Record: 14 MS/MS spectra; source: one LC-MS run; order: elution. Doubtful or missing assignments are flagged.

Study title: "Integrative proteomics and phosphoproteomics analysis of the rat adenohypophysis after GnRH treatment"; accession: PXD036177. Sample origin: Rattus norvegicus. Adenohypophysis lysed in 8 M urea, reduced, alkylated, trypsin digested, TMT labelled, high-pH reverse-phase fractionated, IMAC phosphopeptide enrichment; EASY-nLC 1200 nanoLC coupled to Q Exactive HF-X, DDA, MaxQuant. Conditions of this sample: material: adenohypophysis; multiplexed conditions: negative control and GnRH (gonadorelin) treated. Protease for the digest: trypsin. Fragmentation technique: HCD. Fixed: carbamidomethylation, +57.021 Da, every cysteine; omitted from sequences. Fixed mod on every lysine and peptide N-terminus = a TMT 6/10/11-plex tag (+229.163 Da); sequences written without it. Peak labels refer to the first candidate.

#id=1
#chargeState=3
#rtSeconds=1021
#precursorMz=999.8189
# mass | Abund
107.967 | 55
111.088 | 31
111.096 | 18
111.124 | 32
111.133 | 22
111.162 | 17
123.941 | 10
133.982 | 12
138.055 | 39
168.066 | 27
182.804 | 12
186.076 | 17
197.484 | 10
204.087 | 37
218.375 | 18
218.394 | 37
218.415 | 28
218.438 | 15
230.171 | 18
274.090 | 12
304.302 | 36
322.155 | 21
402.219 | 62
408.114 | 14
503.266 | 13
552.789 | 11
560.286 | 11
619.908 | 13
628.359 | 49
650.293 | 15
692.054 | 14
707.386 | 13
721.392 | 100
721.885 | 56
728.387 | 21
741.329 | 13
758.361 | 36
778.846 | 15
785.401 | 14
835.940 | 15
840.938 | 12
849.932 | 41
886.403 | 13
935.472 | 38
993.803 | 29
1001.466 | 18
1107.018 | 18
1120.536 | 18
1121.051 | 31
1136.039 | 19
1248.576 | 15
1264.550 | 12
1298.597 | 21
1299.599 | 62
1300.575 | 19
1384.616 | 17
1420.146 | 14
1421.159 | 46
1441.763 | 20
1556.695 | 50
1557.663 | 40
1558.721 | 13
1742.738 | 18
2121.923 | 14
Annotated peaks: {"b11^2": 721.392, "b2": 402.219, "y13": 1299.599, "y16": 1556.695, "b9^2": 628.359, "b14^2": 849.932, "y7": 758.361, "precursor-H2O^3": 993.803, "b6": 728.387, "y25^2": 1298.597, "b11": 1441.763, "cleaved tag": 230.171, "b20^2": 1120.536, "y18": 1742.738, "y20^2": 1107.018, "y13^2": 650.293, "y16^2": 778.846, "b7": 785.401, "b3": 503.266, "y9": 886.403, "y7-NH3": 741.329, "b14-H2O^2": 840.938, "b4": 560.286}
Possible peptides:
1) GDTGPAGP[Oxidation]KGEP[Oxidation]GSP[Oxidation]GENGAP[Oxidation]GQMGPR	unlikely, 25%
2) GDTGPAGP[Oxidation]KGEP[Oxidation]GSP[Oxidation]GENGAPGQM[Oxidation]GPR	unlikely, 10%
The fragments leave the site open.

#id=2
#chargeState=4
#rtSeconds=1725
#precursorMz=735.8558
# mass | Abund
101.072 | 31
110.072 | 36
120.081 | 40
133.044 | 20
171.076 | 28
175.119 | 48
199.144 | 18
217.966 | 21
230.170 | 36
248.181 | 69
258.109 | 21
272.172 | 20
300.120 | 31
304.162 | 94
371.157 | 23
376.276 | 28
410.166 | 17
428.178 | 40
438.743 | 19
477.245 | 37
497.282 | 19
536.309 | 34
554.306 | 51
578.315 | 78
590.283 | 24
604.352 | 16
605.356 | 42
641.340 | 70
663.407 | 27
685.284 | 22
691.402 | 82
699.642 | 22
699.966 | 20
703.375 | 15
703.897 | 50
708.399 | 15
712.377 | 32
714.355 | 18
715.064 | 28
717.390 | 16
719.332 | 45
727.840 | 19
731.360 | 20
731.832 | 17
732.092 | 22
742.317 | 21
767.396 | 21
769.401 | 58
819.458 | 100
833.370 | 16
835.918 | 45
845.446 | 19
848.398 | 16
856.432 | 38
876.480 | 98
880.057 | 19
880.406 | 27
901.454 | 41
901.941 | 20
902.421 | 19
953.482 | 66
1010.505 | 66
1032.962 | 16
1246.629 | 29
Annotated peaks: {"b6": 819.458, "b7": 876.480, "b5": 691.402, "b4": 578.315, "y7": 641.340, "y12": 1010.505, "y11": 953.482, "y9": 769.401, "y6": 554.306, "y1": 175.119, "internal P[Oxidation]GEQ": 428.178, "Imm-F": 120.081, "y10": 856.432, "y11^2": 477.245, "cleaved tag": 230.170, "y8": 712.377, "Imm-Q": 101.072, "internal P[Oxidation]GE": 300.120, "b11": 1246.629, "internal GP[Oxidation]": 171.076, "a5": 663.407, "internal P[Oxidation]P[Oxidation]GS": 371.157, "internal EQ": 258.109, "y2": 272.172, "precursor-H2O^4": 731.360, "y5": 497.282, "y23^2": 1032.962}
Possible peptides:
1) GFSGLQGP[Oxidation]P[Oxidation]GSP[Oxidation]GSP[Oxidation]GEQGPSGASGPAGPR	likely, 70%

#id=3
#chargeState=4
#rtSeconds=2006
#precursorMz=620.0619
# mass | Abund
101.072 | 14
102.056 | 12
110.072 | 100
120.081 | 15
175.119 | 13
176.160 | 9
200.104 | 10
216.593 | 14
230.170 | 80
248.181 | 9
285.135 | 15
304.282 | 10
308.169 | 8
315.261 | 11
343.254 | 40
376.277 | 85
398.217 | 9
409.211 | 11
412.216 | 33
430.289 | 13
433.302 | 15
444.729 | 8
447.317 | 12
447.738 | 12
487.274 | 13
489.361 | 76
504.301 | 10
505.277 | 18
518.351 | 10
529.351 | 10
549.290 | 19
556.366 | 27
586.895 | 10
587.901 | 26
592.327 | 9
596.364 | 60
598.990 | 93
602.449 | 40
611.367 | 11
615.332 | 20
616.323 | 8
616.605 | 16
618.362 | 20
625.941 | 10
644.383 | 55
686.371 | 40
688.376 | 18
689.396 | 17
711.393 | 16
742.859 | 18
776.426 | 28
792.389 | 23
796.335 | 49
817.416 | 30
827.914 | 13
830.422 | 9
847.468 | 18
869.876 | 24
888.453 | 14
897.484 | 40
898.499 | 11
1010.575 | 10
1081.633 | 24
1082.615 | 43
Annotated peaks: {"Imm-H": 110.072, "y1": 376.277, "cleaved tag": 230.170, "y2": 489.361, "b12^2": 796.335, "b4": 686.371, "y3": 602.449, "b5^2": 412.216, "b13^2": 869.876, "y11^2": 792.389, "y10^2": 742.859, "Imm-F": 120.081, "Imm-Q": 101.072, "y12^2": 827.914, "b6^2": 447.738, "Imm-E": 102.056, "b14^3": 625.941}
Possible peptides:
1) QQAEHAVEGDCDFHILK and a sodium ion in place of a proton (+21.982 Da), position not fixed by the fragments	probable, 90%
Protein: Alpha-2-HS-glycoprotein (Ahsg, P24090)

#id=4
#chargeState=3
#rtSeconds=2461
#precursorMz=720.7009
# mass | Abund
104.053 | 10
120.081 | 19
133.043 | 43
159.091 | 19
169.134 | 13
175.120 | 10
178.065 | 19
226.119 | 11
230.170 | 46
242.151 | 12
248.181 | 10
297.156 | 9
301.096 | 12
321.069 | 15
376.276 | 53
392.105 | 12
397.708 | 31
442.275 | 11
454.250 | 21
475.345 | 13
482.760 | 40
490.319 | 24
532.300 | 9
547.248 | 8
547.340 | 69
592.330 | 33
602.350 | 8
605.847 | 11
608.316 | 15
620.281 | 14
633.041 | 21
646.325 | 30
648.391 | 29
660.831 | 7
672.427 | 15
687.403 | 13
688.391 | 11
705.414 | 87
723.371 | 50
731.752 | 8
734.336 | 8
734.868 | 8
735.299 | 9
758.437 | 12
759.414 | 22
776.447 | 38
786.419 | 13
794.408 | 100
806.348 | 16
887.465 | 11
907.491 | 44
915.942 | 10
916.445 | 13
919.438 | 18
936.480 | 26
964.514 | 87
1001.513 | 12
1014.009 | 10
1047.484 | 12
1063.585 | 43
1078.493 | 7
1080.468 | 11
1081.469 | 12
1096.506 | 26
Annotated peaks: {"b6": 794.408, "y5": 705.414, "b8": 964.514, "y3": 547.340, "y1": 376.276, "b5": 723.371, "cleaved tag": 230.170, "b7": 907.491, "Imm-C(cam)": 133.043, "b9": 1063.585, "y6": 776.447, "b4": 592.330, "y4": 648.391, "y8": 1096.506, "y7": 936.480, "y2": 490.319, "y6-NH3": 759.414, "internal CC": 321.069, "y5-H2O": 687.403, "internal ALG": 242.151, "internal CCA": 392.105, "y6-H2O": 758.437, "y5-NH3": 688.391, "Imm-M": 104.053, "y8-H2O": 1078.493}
Possible peptides:
1) YGAAMALGVCCAGTGNK with an M+1 precursor	confident, 99%
Mods: only the fixed ones
Monoisotopic mass: 2158.0739 Da
Backbone bonds with an ion: 13 of 16
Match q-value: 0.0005
Protein: 26S proteasome non-ATPase regulatory subunit 1 (Psmd1, O88761)

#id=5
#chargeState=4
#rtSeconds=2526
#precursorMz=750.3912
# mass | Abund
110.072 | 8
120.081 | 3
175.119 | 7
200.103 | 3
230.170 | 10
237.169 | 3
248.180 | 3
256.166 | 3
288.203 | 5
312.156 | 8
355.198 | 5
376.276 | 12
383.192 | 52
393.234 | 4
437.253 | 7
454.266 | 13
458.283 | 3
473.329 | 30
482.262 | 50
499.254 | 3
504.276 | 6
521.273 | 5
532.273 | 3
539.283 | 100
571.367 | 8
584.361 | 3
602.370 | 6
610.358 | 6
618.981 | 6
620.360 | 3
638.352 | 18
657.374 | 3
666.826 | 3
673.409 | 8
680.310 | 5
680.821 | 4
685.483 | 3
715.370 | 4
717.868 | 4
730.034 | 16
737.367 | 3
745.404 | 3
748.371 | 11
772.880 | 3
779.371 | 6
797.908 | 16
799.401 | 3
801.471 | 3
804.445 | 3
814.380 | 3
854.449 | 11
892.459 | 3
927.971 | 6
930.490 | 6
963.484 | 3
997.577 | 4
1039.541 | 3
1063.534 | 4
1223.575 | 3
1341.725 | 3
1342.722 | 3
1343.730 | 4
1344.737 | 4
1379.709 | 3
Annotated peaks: {"y2": 473.329, "b11^2": 797.908, "y1": 376.276, "b12^2": 854.449, "b10^2": 748.371, "cleaved tag": 230.170, "Imm-H": 110.072, "y4": 673.409, "b13^3": 618.981, "y3": 602.370, "b13^2": 927.971, "b16^2": 1063.534, "y5": 801.471, "b14^2": 963.484, "y3-H2O": 584.361, "b11^3": 532.273, "y2^2": 237.169, "b19^3": 799.401, "b10^3": 499.254}
Possible peptides:
1) RPYPHDEELEVLM[Oxidation]AAEAQAEPK with an M+1 precursor	confident, 98%
Mods: oxidation on M13
Monoisotopic mass: 2996.5319 Da
Backbone bonds with an ion: 11 of 21
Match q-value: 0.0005
Protein: Microtubule-associated protein 2 (Map2, P15146)

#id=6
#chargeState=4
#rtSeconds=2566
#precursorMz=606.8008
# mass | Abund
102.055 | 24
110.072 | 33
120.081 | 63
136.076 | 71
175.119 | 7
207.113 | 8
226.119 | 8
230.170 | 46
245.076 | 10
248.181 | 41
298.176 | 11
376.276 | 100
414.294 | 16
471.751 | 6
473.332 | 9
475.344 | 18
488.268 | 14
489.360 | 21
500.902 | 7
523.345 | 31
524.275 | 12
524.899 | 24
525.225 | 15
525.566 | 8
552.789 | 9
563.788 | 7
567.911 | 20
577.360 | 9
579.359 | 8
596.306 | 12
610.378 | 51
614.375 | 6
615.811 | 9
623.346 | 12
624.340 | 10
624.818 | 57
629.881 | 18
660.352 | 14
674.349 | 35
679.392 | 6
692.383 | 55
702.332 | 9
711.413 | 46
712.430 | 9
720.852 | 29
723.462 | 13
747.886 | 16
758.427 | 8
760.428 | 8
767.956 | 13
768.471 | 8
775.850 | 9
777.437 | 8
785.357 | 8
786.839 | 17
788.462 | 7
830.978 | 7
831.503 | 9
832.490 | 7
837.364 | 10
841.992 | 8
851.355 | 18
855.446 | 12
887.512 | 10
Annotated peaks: {"y1": 376.276, "Imm-Y": 136.076, "Imm-F": 120.081, "b4": 692.383, "y3": 610.378, "cleaved tag": 230.170, "Imm-H": 110.072, "y2": 523.345, "y10^2": 720.852, "Imm-E": 102.055, "b11^2": 786.839, "b2": 414.294, "y4": 723.462, "b5": 855.446, "internal DE": 245.076, "b3": 577.360}
Possible peptides:
1) ALYDYEGQEHDELSFK plus a sodium ion in place of a proton (+21.982 Da), site not determined	probable, 90%
Protein: Protein kinase C and casein kinase substrate in neurons 2 protein (Pacsin2, Q9QY17)

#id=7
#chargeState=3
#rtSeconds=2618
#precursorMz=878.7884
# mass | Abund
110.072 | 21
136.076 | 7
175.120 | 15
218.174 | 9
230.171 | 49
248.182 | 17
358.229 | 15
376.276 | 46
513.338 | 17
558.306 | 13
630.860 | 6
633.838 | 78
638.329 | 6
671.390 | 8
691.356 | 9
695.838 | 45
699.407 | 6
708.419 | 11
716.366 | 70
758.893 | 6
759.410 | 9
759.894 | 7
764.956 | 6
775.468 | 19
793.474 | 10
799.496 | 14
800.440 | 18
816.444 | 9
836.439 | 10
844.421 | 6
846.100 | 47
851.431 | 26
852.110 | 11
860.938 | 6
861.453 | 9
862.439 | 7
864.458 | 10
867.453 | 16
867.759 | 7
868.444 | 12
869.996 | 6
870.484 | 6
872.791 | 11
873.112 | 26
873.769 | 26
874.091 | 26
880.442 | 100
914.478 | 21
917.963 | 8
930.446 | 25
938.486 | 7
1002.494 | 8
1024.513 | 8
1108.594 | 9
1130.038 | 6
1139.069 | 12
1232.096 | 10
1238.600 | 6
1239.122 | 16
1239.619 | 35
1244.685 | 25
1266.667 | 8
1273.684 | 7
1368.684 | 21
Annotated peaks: -
Possible peptides: unknown

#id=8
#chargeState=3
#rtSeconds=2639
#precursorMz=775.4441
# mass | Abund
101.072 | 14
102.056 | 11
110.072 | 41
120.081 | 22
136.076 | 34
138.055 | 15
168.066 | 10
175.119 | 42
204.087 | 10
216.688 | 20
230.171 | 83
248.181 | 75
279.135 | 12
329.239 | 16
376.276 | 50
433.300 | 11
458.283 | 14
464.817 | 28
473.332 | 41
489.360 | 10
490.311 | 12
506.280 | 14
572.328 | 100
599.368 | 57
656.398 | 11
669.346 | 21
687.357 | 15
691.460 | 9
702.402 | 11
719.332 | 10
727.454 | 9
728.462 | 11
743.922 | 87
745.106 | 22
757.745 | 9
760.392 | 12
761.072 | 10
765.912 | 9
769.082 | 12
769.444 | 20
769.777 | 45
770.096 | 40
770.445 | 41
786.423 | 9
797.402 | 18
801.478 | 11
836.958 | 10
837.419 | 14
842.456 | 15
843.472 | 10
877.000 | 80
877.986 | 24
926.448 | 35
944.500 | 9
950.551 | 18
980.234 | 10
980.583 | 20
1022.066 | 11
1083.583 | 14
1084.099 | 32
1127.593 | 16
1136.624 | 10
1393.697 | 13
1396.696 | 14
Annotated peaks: {"y4": 572.328, "cleaved tag": 230.171, "b12^2": 877.000, "b7^2": 599.368, "precursor-NH3^3": 769.777, "y1": 175.119, "Imm-H": 110.072, "b4^2": 464.817, "Imm-F": 120.081, "precursor-H2O^3": 769.444, "b13^2": 950.551, "y9": 1127.593, "b1": 329.239, "y5": 687.357, "b2": 458.283, "y12": 1396.696, "Imm-E": 102.056, "b8^2": 656.398, "y6": 786.423}
Possible peptides:
1) VELKPGDNLNVN[Deamidated]FHLR	probable, 90%
2) VELKPGDNLN[Deamidated]VNFHLR	unlikely, 5%
The fragments leave the site open.
Mods: deamidation on N12
Monoisotopic mass: 2323.3054 Da
Mass error: +2.2 ppm
Backbone bonds with an ion: 10 of 15
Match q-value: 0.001
Protein: Complement C3 (C3, P01026)

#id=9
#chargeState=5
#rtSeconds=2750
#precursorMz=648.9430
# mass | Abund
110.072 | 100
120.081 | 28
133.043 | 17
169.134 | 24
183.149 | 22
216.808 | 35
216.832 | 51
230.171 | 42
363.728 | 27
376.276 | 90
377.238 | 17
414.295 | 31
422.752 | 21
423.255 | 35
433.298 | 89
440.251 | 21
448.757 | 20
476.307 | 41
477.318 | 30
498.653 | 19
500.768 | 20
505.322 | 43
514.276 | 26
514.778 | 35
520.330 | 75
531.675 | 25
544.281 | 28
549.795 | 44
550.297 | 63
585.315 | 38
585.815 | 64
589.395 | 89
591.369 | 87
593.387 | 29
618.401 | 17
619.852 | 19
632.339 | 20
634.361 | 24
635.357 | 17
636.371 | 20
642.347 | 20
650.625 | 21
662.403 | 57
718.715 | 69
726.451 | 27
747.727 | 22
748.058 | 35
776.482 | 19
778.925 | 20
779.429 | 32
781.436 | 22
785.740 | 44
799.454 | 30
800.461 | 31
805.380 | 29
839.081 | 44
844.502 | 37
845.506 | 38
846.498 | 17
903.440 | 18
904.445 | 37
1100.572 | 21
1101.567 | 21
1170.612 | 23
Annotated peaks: {"Imm-H": 110.072, "y1": 376.276, "b3": 589.395, "y14^3": 718.715, "y17^3": 839.081, "y16^3": 785.740, "y2": 505.322, "cleaved tag": 230.171, "b2": 476.307, "y15^3+i": 748.058, "Imm-F": 120.081, "b7^2": 544.281, "b4": 726.451, "b4^2": 363.728, "y15^3": 747.727, "b9^2": 642.347, "b6^2": 500.768, "Imm-C(cam)": 133.043, "b1": 377.238, "y3": 618.401}
Possible peptides:
1) FVIHCNSPVWGADKCEELLEK, carrying a sodium ion in place of a proton (+21.982 Da) at an undetermined site	probable, 90%
Protein: Core histone macro-H2A.1 (Macroh2a1, Q02874)

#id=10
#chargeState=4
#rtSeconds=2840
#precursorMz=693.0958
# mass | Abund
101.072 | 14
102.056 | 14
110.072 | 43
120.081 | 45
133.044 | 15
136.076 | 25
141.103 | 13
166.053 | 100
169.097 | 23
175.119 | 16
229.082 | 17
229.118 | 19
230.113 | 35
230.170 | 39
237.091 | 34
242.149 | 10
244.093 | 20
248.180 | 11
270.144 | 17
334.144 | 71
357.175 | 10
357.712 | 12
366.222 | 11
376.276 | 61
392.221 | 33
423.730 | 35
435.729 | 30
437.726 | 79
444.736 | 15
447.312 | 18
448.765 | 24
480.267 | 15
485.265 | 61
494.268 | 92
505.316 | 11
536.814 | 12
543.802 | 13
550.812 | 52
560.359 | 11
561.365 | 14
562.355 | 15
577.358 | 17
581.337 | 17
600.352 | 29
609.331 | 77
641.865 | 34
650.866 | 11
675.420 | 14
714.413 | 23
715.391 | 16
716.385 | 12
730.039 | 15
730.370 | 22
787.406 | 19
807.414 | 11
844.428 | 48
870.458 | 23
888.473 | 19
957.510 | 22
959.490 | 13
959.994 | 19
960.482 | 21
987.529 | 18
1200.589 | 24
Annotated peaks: {"y1": 166.053, "b6^2": 494.268, "b5^2": 437.726, "y3": 334.144, "b6-H2O^2": 485.265, "b7^2": 550.812, "Imm-F": 120.081, "Imm-H": 110.072, "cleaved tag": 230.170, "b9-H2O^2": 641.865, "y2": 237.091, "b4": 714.413, "internal PA": 169.097, "b17^3+i": 730.370, "b6": 987.529, "b3": 577.358, "y3-CH4SO": 270.144, "Imm-C(cam)": 133.044, "b17^3": 730.039, "y1-CH4SO": 102.056, "internal PA-CO": 141.103, "b4^2": 357.712, "b9^2": 650.866}
Possible peptides:
1) FLSHCLLVTLACHHPGDFTPAM[Oxidation]	confident, 99%
Mods: oxidation on M22
Monoisotopic mass: 2768.3440 Da
Mass error: +3.7 ppm
Backbone bonds with an ion: 10 of 21
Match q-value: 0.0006

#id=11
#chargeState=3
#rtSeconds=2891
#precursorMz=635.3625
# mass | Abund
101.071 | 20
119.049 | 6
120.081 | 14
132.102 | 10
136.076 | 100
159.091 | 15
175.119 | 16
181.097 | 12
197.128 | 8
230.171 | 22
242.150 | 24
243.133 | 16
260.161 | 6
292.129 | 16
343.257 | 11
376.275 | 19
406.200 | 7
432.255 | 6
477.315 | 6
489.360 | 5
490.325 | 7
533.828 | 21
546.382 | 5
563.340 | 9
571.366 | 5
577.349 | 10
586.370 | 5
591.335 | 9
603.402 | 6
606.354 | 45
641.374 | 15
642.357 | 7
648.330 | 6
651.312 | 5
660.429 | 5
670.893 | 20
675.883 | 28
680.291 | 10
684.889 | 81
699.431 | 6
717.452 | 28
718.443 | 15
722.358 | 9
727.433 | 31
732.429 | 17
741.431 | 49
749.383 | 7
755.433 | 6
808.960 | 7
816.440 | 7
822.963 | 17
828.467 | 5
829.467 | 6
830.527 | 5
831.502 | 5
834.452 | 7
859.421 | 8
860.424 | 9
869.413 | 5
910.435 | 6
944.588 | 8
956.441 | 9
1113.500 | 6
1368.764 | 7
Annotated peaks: {"Imm-Y": 136.076, "b10^2": 684.889, "b11^2": 741.431, "b10-H2O^2": 675.883, "y2-H2O": 242.150, "cleaved tag": 230.171, "b7^2": 533.828, "Imm-Q": 101.071, "b12^2": 822.963, "b11-H2O^2": 732.429, "y2-NH3": 243.133, "internal YQ": 292.129, "b9^2": 641.374, "b1": 343.257, "b8^2": 577.349, "y1": 132.102, "y3-NH3": 406.200, "b10": 1368.764, "y2": 260.161}
Possible peptides:
1) LLERPLDSQSIYQL	confident, 99%
Mods: only the fixed ones
Monoisotopic mass: 1903.0618 Da
Mass error: +2.0 ppm
Backbone bonds with an ion: 8 of 13
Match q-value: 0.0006
Protein: Secretogranin-2 (Scg2, P10362)

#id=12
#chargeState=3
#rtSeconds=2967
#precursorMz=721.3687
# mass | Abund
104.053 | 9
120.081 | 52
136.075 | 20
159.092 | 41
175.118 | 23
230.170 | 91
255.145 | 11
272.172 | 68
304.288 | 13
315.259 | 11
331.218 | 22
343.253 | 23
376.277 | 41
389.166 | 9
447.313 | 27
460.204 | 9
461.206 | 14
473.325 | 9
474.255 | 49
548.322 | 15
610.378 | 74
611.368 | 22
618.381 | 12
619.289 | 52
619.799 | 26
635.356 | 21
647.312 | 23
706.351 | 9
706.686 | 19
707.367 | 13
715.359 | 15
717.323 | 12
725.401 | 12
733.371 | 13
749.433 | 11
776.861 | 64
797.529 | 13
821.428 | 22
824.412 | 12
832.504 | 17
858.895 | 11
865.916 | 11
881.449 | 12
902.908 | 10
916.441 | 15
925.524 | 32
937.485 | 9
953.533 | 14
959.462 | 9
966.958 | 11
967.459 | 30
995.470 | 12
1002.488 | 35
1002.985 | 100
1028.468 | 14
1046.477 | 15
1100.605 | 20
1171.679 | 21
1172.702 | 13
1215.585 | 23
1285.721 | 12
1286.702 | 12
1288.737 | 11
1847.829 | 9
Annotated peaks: {"cleaved tag": 230.170, "y3": 610.378, "Imm-F": 120.081, "y1": 376.277, "y6": 925.524, "y2": 447.313, "b1": 331.218, "Imm-Y": 136.075, "precursor-H2O^3": 715.359, "y14^2": 916.441, "b6": 824.412, "y4": 725.401, "y13^2": 865.916, "Imm-M": 104.053}
Possible peptides:
1) TTGFGMIYDSLDYAK plus a sodium ion in place of a proton (+21.982 Da), site not determined	probable, 90%

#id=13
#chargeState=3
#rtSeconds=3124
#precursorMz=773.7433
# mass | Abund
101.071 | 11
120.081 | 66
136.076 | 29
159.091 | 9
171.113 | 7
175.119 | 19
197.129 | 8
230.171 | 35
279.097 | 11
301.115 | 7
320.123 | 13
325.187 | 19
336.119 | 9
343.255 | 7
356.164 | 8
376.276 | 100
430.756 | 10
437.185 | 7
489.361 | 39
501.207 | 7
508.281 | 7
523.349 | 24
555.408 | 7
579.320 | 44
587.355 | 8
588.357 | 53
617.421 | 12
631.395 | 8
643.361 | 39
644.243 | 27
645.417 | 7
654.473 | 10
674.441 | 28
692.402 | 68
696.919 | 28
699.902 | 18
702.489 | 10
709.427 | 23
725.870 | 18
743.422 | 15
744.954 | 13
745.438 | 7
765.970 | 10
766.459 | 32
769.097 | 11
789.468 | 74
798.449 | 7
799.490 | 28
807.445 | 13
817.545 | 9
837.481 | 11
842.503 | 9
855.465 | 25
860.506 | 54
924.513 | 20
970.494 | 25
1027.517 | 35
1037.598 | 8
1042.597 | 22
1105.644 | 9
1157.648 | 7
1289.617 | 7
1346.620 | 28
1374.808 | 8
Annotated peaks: {"y1": 376.276, "y5": 789.468, "b4": 692.402, "Imm-F": 120.081, "y6": 860.506, "b3": 579.320, "y2": 489.361, "b7": 1027.517, "cleaved tag": 230.171, "Imm-Y": 136.076, "y4": 674.441, "b10": 1346.620, "b5": 855.465, "b6": 970.494, "internal DGF": 320.123, "y3": 617.421, "Imm-Q": 101.071, "internal YD": 279.097, "y6^2": 430.756, "internal YDG": 336.119, "internal N[Deamidated]GQ": 301.115, "b2": 508.281, "b9": 1289.617, "internal GL": 171.113}
Possible peptides:
1) MFAIYDGFDGLAN[Deamidated]GQIK	probable, 90%
Mods: deamidation on N13
Monoisotopic mass: 2318.2023 Da
Mass error: +2.5 ppm
Backbone bonds with an ion: 14 of 16
Protein: ATP-dependent 6-phosphofructokinase, platelet type (Pfkp, P47860)

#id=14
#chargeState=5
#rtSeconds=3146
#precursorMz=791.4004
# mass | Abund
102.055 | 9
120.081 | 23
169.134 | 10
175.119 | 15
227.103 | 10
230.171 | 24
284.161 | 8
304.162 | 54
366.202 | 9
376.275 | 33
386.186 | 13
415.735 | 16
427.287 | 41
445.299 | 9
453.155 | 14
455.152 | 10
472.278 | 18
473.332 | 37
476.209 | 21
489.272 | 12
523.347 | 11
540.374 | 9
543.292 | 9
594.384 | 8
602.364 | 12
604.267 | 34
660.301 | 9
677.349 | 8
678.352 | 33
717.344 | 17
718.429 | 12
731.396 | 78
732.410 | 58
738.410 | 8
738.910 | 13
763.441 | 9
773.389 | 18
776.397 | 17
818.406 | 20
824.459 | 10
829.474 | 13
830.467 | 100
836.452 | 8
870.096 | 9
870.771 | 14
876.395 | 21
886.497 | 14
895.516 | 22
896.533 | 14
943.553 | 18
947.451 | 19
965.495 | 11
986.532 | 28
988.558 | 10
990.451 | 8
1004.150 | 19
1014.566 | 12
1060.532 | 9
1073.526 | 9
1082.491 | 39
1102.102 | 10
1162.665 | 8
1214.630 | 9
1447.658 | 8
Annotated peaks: {"b5": 830.467, "b4": 731.396, "y2": 304.162, "internal SK-H2O": 427.287, "y19^2": 1082.491, "y5": 604.267, "cleaved tag": 230.171, "b12^2": 895.516, "y15^2": 876.395, "y4": 476.209, "y7": 818.406, "y25^3": 1004.150, "y8": 947.451, "b6": 943.553, "y6": 717.344, "y1": 175.119, "b12-H2O^2": 886.497, "b3": 602.364, "b2": 489.272, "y21^3": 870.096, "y9": 1060.532, "Imm-E": 102.055, "b9-H2O": 1214.630, "internal SK": 445.299, "internal PVS": 284.161, "y17^2": 990.451}
Possible peptides:
1) CVLEVISDSLSKPSPMPVSPECLETLQGDER plus a sodium ion in place of a proton (+21.982 Da), site not determined	probable, 90%
Protein: Chromogranin-A (Chga, P10354)